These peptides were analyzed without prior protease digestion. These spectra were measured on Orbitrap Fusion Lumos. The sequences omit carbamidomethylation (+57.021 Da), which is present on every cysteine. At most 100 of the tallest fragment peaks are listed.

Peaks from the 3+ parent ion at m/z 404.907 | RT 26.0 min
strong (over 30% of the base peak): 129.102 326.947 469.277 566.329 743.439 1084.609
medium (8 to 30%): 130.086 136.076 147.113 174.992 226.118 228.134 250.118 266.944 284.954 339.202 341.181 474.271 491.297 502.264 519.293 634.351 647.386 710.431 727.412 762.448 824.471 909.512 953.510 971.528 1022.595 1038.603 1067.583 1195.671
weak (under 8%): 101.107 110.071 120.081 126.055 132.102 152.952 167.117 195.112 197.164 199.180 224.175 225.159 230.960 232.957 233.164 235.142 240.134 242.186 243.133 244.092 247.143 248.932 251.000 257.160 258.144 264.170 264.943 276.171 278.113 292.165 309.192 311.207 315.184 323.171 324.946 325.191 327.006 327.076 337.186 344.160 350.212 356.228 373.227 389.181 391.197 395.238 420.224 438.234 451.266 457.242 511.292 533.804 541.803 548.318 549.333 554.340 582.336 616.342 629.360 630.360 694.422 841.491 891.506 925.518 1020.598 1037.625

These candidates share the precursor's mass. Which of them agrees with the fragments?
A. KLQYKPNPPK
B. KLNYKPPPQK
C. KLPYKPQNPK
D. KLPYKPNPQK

B (KLNYKPPPQK).

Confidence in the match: 99%
Peaks accounted for: 101.107 = a1+ | 129.102 = y1-H2O+ | 130.086 = y1-NH3+ | 136.076 = immonium Y | 147.113 = y1+ | 224.175 = b2-H2O+ | 225.159 = b2-NH3+ | 235.142 = y4++ | 242.186 = b2+ | 257.160 = y2-H2O+ | 258.144 = y2-NH3+ | 292.165 = int(PPP) | 323.171 = int(PPQ) | 339.202 = b3-NH3+ | 356.228 = b3+ | 391.197 = int(LNY) | 420.224 = int(PPPQ) | 451.266 = y4-H2O+ | 469.277 = y4+ | 491.297 = a4+ | 502.264 = b4-NH3+ | 519.293 = b4+ | 533.804 = b9++ | 566.329 = y5+ | 630.360 = b5-NH3+ | 647.386 = b5+ | 694.422 = y6+ | 727.412 = b6-NH3+ | 824.471 = b7-NH3+ | 841.491 = b7+ | 971.528 = y8+ | 1067.583 = y9-NH3+ | 1084.609 = y9+